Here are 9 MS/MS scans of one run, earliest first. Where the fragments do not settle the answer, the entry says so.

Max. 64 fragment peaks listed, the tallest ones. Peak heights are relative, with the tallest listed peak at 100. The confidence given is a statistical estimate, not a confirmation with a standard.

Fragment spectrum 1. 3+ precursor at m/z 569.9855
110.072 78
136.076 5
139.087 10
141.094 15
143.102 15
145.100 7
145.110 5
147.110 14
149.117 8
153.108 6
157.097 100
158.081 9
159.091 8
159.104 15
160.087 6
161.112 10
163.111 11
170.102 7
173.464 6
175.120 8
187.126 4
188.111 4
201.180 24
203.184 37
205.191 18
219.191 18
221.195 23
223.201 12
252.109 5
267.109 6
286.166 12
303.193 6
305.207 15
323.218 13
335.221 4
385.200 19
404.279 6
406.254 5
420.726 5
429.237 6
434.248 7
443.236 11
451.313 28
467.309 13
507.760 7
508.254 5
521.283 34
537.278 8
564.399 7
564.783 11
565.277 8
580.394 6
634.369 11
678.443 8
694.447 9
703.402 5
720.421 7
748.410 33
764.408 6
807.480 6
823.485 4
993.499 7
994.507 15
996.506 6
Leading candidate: no reliable match

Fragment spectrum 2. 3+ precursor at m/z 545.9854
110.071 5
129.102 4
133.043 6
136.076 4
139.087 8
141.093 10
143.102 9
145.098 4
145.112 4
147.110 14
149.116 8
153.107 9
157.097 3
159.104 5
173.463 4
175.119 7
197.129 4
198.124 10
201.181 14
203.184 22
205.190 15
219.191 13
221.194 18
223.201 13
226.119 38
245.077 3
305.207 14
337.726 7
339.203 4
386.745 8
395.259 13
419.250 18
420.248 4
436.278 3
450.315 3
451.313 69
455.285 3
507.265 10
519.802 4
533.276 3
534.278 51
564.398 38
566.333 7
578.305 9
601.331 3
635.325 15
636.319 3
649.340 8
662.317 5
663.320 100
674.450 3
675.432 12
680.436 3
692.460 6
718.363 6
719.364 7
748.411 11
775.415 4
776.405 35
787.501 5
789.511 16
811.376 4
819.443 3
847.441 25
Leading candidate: [iTRAQ8plex]-NDEIAPQIK[iTRAQ8plex] - 99%
Fragment annotation: 198.12 [int PQ-CO] | 226.12 [int PQ] | 245.08 [int DE] | 339.20 [int PQI] | 386.75 [y4-NH3++] | 395.26 [y4++] | 419.25 [b1] | 451.31 [y1] | 534.28 [b2] | 564.40 [y2] | 635.33 [a3] | 663.32 [b3] | 674.45 [y3-H2O] | 675.43 [y3-NH3] | 692.46 [y3] | 748.41 [a4] | 776.41 [b4] | 789.51 [y4] | 819.44 [a5] | 847.44 [b5]

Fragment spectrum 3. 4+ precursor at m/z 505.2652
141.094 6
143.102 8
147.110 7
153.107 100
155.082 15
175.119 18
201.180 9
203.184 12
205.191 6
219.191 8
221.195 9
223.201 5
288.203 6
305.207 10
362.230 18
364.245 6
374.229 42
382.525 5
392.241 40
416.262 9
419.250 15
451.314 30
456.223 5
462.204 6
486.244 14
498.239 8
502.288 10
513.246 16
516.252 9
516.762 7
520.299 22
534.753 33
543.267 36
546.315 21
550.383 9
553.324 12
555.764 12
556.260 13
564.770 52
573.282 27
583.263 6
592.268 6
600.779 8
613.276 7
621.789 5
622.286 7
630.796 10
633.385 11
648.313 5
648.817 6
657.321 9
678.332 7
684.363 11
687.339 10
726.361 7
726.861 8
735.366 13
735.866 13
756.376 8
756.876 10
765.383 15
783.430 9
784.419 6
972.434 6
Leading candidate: no reliable match

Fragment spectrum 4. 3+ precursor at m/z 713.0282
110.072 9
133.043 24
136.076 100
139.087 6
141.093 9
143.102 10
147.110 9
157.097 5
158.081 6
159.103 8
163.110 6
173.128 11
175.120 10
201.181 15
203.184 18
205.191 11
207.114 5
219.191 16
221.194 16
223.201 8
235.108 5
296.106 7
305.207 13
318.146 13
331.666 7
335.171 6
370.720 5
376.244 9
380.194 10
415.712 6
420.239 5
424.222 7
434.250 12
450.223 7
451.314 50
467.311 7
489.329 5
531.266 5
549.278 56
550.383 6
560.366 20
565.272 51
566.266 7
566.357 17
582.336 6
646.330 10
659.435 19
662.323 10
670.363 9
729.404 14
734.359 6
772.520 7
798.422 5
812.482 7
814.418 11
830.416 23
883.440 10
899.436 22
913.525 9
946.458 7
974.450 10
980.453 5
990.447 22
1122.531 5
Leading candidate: [iTRAQ8plex]-EDP[Oxidation]PAC[Carbamidomethyl]YATVFDK[iTRAQ8plex] - 55%; alternatively [iTRAQ8plex]-EDPP[Oxidation]AC[Carbamidomethyl]YATVFDK[iTRAQ8plex] - 15%
The site of the modification is ambiguous.
Fragment annotation for the leading candidate: 133.04 [imm(C(cam))] | 136.08 [imm(Y)] | 434.25 [b1] | 451.31 [y1] | 531.27 [b2-H2O] | 549.28 [b2] | 662.32 [b3] | 812.48 [y4] | 830.42 [b5] | 913.53 [y5] | 990.45 [b6]

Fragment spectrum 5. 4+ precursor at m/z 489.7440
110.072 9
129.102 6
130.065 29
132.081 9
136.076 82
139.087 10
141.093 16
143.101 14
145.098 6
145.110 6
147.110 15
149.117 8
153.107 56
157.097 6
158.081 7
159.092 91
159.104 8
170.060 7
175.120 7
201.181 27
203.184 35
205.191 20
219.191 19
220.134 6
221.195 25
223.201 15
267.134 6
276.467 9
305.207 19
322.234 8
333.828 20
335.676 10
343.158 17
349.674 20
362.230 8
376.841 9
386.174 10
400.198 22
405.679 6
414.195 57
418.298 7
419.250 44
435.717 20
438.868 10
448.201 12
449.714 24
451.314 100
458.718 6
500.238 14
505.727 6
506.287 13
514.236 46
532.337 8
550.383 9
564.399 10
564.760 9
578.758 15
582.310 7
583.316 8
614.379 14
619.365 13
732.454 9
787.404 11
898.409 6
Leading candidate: [iTRAQ8plex]-NLQEAEEWYK[iTRAQ8plex] and a calcium ion in place of two protons (+37.947 Da), position not fixed by the fragments - 90%
Fragment annotation: 136.08 [imm(Y)] | 159.09 [imm(W)] | 305.21 [intact tag] | 419.25 [b1] | 451.31 [y1] | 532.34 [b2] | 614.38 [y2] | 898.41 [b5]

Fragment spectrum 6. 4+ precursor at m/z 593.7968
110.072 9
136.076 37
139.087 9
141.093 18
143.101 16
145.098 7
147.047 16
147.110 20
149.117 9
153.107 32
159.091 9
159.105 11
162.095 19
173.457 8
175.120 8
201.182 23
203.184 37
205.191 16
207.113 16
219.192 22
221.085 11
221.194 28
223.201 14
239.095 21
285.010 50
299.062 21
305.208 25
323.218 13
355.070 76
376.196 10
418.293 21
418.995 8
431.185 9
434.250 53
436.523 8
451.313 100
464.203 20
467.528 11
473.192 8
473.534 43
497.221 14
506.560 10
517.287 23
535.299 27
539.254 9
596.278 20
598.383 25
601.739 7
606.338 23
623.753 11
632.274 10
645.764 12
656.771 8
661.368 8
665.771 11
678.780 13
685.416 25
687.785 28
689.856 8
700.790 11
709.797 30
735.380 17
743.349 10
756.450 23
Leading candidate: [iTRAQ8plex]-ETAETDTAEQVVASFK[iTRAQ8plex] with a calcium ion in place of two protons (+37.947 Da); the site is not settled - 90%
Fragment annotation: 434.25 [b1] | 451.31 [y1] | 517.29 [b2-H2O] | 535.30 [b2] | 598.38 [y2] | 606.34 [b3] | 685.42 [y3] | 735.38 [b4] | 756.45 [y4]

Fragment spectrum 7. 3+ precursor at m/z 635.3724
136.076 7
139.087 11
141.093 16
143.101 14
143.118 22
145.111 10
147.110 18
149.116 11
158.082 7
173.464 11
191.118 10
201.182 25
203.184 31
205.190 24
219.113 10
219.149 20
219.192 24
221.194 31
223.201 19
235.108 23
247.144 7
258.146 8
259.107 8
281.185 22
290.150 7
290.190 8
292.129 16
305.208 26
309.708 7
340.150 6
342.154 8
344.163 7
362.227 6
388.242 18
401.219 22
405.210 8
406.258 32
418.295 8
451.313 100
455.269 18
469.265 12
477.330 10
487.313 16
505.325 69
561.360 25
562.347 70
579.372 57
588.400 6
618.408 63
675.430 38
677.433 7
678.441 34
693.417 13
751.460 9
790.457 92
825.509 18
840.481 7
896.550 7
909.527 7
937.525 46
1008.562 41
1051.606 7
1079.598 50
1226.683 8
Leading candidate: [iTRAQ8plex]-TVLGN[Deamidated]FAAFVQK[iTRAQ8plex] - 99%
Fragment annotation: 191.12 [int FA-CO] | 219.11 [int FA] | 219.15 [int FV-CO] | 247.14 [int FV] | 290.15 [int FAA] | 290.19 [y2++] | 406.26 [b1] | 451.31 [y1] | 477.33 [a2] | 487.31 [b2-H2O] | 505.33 [b2] | 561.36 [y2-H2O] | 562.35 [y2-NH3] | 579.37 [y2] | 618.41 [b3] | 675.43 [b4] | 678.44 [y3] | 790.46 [b5] | 825.51 [y4] | 896.55 [y5] | 909.53 [a6] | 937.53 [b6] | 1008.56 [b7] | 1051.61 [a8] | 1079.60 [b8]

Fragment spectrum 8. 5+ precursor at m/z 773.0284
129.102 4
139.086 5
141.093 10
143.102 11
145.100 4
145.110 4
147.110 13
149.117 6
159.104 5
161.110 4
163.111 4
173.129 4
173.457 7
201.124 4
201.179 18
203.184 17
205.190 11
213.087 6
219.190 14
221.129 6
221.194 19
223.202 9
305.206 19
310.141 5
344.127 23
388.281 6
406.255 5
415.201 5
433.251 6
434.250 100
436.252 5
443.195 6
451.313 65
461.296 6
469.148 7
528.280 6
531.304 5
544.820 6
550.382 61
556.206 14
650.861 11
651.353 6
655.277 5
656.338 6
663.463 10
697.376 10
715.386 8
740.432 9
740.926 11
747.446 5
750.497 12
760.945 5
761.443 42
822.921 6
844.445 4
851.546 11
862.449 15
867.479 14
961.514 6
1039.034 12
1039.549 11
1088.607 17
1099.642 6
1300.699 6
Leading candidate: [iTRAQ8plex]-EPPSFVQK[iTRAQ8plex]PDPMDVLTGTNVTFTSIVK[iTRAQ8plex] selected as M+1 - 85%; alternatively [iTRAQ8plex]-EPPSFVQK[iTRAQ8plex]PDPMDVLTGTN[Deamidated]VTFTSIVK[iTRAQ8plex] - 10%
The 1 Da shift has two readings: isotope or deamidation.
Fragment annotation for the leading candidate: 213.09 [int PD] | 406.26 [a1] | 434.25 [b1] | 451.31 [y1] | 528.28 [int PPSFV] | 531.30 [b2] | 550.38 [y2] | 656.34 [int PPSFVQ] | 663.46 [y3] | 697.38 [b4-H2O] | 715.39 [b4] | 750.50 [y4] | 761.44 [b8++] | 844.45 [b5-H2O] | 851.55 [y5] | 862.45 [b5] | 867.48 [b10++] | 961.51 [b6] | 1039.03 [b13++] | 1099.64 [y7]

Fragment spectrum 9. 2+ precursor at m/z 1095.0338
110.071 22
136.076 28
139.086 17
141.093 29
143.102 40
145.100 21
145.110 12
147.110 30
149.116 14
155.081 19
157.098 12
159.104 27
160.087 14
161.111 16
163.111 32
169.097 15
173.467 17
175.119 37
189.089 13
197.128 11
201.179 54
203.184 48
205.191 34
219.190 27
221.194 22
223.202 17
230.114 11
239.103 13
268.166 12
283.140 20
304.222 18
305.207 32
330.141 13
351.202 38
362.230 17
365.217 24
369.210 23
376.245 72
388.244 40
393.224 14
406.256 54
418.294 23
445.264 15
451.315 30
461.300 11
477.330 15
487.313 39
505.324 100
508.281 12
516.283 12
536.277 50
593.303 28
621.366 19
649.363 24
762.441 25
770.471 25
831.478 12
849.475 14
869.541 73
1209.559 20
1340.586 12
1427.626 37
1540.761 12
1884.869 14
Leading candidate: [iTRAQ8plex]-AC[Carbamidomethyl]LISMGYD[Dehydrated]LGEAEFAR - 50%; alternatively [iTRAQ8plex]-AC[Carbamidomethyl]LISMGYDLGE[Dehydrated]AEFAR - 35%
The site of the modification is ambiguous.
Fragment annotation for the leading candidate: 136.08 [imm(Y)] | 175.12 [y1] | 376.25 [b1] | 393.22 [y3] | 508.28 [a2] | 536.28 [b2] | 593.30 [y5] | 621.37 [a3] | 649.36 [b3] | 762.44 [b4] | 831.48 [b5-H2O] | 849.48 [b5] | 1209.56 [y11] | 1340.59 [y12] | 1427.63 [y13]

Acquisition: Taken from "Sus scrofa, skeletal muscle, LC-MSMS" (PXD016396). Taxonomy: Sus scrofa domesticus. Sample conditions: run type: fraction series; strain: Duroc x Landrace x Large White crossbred; material: longissimus dorsi skeletal muscle; multiplexed diets: control (1.31% lysine), lysine deficiency (0.83% lysine), lysine rescue, pooled reference; fraction: 8. Protein cleavage by trypsin. Mass spectrometer Orbitrap Fusion, fragmentation HCD.